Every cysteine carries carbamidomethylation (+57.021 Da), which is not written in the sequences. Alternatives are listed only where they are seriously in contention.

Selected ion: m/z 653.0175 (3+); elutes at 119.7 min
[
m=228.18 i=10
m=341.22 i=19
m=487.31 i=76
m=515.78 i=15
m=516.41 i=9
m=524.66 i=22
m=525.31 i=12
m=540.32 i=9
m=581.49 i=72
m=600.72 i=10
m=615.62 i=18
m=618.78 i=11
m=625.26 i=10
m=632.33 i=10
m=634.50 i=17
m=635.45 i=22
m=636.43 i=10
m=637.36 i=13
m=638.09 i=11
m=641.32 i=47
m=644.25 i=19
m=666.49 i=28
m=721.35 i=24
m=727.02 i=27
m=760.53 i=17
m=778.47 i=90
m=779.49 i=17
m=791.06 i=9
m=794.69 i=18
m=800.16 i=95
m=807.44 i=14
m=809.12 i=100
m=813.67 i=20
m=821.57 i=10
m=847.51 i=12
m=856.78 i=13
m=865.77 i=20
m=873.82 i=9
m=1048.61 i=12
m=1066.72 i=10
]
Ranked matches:
  LNLPDLPTTTIGSFPQSR: 99%
Molecular formula: C87H141N23O28
Monoisotopic mass: 1956.0316 Da
Backbone bonds with an ion: 9 of 17
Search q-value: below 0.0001
Protein: 5-methyltetrahydropteroyltriglutamate--homocysteine methyltransferase (metE, A6QE38)
Location: 410-427
Precursor neutral mass: 1956.031 Da
Order not shown by the fragments: L1-N2, D5-L6, P7-T10, P15-R18
Identified fragments: 228.18: b2; 341.22: b3; 487.31: y4; 581.49: b11-H2O++; 618.78: b12++; 634.50: y5; 666.49: b6; 721.35: y6; 727.02: b14-H2O++; 760.53: y14++; 778.47: y7; 779.49: y7 isotope; 800.16: y15-H2O++; 809.12: y15++; 847.51: b8-NH3; 865.77: y16++; 1048.61: b10-H2O; 1066.72: b10

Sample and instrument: Taxon: Staphylococcus aureus subsp. aureus str. Newman. Protein digestion was performed with trypsin. MS2 fragmentation method: CID. Fragment tolerance: 0.5 m/z.